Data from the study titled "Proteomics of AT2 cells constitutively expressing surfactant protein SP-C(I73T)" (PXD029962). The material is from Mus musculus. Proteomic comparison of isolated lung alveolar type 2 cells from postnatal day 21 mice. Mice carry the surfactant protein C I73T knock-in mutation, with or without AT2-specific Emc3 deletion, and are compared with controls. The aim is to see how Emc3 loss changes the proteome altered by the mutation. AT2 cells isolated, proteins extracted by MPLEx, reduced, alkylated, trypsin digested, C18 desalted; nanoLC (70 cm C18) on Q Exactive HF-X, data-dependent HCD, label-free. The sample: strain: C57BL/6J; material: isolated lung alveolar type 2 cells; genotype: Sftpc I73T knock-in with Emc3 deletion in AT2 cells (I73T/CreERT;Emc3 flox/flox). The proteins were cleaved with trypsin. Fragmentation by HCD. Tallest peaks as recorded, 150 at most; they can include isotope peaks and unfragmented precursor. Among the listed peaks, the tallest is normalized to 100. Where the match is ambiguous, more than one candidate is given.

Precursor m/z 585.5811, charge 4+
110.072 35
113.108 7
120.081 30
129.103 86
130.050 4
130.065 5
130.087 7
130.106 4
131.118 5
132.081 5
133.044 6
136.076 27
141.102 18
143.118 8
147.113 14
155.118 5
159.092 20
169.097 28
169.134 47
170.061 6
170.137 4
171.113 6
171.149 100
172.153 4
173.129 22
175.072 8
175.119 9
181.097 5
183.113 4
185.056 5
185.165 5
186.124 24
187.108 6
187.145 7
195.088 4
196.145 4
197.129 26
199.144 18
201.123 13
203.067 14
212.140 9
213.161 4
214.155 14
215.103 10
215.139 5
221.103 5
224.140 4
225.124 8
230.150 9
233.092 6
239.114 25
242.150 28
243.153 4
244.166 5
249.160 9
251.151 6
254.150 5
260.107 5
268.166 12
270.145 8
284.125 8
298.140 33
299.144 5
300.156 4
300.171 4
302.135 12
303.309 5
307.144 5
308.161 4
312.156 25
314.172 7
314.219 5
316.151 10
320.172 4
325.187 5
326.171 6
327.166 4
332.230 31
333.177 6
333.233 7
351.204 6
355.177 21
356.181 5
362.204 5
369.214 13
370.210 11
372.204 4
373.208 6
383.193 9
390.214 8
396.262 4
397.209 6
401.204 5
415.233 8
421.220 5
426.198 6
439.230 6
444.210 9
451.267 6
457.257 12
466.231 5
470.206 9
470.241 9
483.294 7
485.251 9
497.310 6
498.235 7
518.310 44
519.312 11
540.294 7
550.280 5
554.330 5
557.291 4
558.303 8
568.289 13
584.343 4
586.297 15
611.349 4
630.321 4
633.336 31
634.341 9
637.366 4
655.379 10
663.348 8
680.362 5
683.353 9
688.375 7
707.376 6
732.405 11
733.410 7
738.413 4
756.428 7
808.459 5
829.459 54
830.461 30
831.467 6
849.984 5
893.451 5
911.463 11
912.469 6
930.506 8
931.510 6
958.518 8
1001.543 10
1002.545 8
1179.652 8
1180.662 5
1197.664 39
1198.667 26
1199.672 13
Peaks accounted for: 147.11 is y1 +K | 332.23 is y2 +K[+57.0215] | 518.31 is y3 +W | 633.34 is y4 +D | 732.41 is y5 +V | 829.46 is y6 +P | 415.23 is y6(2+) | 930.51 is y7 +T | 1001.54 is y8 +A | 1197.66 is y10 +PV | 199.14 is b2 +VV | 314.17 is b3 +D | 401.20 is b4 +S | 129.10 is y1-H2O | 130.09 is y1-NH3 | 314.22 is y2-H2O | 1179.65 is y10-H2O | 383.19 is b4-H2O | 611.35 is b12-H2O(2+) | 171.15 is a2 | 373.21 is a4 | 268.17 is int PVA | 270.15 is int ATP | 284.13 is int VDS-H2O | 298.14 is int DSL-H2O | 302.14 is int VDS | 312.16 is int PVD | 316.15 is int DSL | 369.21 is int PVAT | 396.26 is int KPVA | 444.21 is int DSLQ | 498.24 is int PVDW | 586.30 is int VDWK[+57.0215] | 683.35 is int PVDWK[+57.0215] | 159.09 is imm. W | 172.15 is a2+i | 299.14 is int DSL-H2O+i | 333.23 is y2+i | 519.31 is y3+i | 634.34 is y4+i | 733.41 is y5+i | 830.46 is y6+i | 831.47 is y6+2i | 931.51 is y7+i | 1002.55 is y8+i | 1180.66 is y10-H2O+i | 1198.67 is y10+i | 1199.67 is y10+2i
Call: VVDSLQLTGTKPVATPVDWK[+57.0215]K
Estimated confidence: probable, 90%
Modifications: carbamidomethylation on K20; Protein: Peroxiredoxin-6 (Prdx6, O08709); Protein positions: 163-183; Species: Mus musculus; Residues the ladder does not order: L5-K11, P12-V13